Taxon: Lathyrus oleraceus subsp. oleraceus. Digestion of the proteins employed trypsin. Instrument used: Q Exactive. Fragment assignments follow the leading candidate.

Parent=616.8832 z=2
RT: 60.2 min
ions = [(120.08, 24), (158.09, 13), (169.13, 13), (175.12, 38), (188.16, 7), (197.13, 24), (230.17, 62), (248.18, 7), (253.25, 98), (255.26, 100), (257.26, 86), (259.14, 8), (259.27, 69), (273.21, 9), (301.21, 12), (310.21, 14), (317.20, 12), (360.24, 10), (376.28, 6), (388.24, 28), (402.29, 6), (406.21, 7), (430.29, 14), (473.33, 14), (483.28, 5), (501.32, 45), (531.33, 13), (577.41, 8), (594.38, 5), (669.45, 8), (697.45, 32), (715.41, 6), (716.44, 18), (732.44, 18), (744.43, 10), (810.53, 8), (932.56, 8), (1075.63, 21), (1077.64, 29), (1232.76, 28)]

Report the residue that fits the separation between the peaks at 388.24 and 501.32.
The residue mass of leucine or isoleucine (L/I) is 113.08, which matches the gap of 113.08.

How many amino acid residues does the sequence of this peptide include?
Length: 9 residues.

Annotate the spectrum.
230.17,intact tag
501.32,b3
175.12,y1
697.45,b5
388.24,b2
1232.76,prec
120.08,immonium F
732.44,y6
473.33,a3
310.21,IPV internal
158.09,y1-17
301.21,b1
360.24,a2
273.21,a1
810.53,b6
259.14,y2-17
932.56,y8
669.45,a5
406.21,y3-17
715.41,y6-17

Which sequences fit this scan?
1. (tmt)-ASIPVIFTR, 99%

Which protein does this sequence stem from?
Nicotinamidase 2 (KIW84_063161, A0A9D4W6Y5, Pisum sativum), residues 70 to 78.